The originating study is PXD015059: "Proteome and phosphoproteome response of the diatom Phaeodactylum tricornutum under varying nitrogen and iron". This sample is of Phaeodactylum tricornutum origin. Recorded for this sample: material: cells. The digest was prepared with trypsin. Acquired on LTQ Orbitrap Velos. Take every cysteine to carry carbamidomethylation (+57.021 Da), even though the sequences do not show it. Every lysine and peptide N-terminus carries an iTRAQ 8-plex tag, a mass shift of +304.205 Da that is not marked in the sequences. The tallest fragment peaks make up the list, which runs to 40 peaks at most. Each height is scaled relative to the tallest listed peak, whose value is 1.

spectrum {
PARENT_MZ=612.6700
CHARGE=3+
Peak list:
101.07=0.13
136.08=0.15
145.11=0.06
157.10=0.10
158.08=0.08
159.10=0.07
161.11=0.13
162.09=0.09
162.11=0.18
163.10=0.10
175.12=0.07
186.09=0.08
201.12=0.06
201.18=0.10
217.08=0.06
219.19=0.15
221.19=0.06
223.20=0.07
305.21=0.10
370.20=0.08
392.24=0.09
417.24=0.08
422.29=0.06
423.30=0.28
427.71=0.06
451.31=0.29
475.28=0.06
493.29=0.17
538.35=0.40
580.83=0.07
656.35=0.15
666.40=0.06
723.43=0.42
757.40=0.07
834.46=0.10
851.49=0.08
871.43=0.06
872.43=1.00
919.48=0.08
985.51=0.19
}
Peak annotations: imm(Q) 101.07, imm(Y) 136.08, internal QG 186.09, internal TD 217.08, whole tag 305.21, b1 392.24, y5-18^2 417.24, y1 451.31, b2-18 475.28, b2 493.29, y2 538.35, b3 656.35, y3 666.40, y4 723.43, b4 757.40, y5-17 834.46, y5 851.49, b5 872.43, b6 985.51
Matches:
  STYTDIQGQSK (prob. 0.99)
Formula: C65[13C]14H130N20[15N]2O27; Explained intensity: 65%; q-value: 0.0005; Protein match: Aminopeptidase (PHATRDRAFT_29758, B7G824); Taxon: Phaeodactylum tricornutum; Order not fixed by the main ion series: none